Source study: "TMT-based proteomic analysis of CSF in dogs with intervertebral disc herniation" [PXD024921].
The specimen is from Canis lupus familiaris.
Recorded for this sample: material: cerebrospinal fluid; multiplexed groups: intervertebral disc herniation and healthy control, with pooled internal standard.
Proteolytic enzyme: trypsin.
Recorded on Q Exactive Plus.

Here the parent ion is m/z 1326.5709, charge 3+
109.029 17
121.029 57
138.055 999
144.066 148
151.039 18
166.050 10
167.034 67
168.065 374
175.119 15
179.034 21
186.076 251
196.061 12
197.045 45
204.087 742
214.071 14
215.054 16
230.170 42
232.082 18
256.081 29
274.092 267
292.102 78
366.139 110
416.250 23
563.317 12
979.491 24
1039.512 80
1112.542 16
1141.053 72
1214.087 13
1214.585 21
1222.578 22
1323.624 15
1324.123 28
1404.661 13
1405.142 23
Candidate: (tmt)-WFTSGLASN(HexNAc5Hex4Fuc1NeuAc1)SSWFR with an M+2 precursor
Match probability: 90%
Monoisotopic mass: 3974.6929 Da
Matched intensity: 88%
Bond coverage: 3 of 13
Measured neutral mass: 3976.691 Da (M+2 peak)
Annotated peaks:
mz,ion
138.06,ox HexNAc fragment
144.07,ox HexNAc fragment
168.07,ox HexNAc-2H2O
175.12,y(1)
186.08,ox HexNAc-H2O
204.09,ox HexNAc
230.17,cleaved tag
274.09,ox NeuAc-H2O
292.10,ox NeuAc
366.14,ox HexHexNAc
416.25,b(1)
563.32,b(2)
1039.51,Y1^2
1112.54,Y1+Fuc^2
1141.05,Y2^2
1214.09,Y2+Fuc^2
1214.59,Y2+Fuc^2+i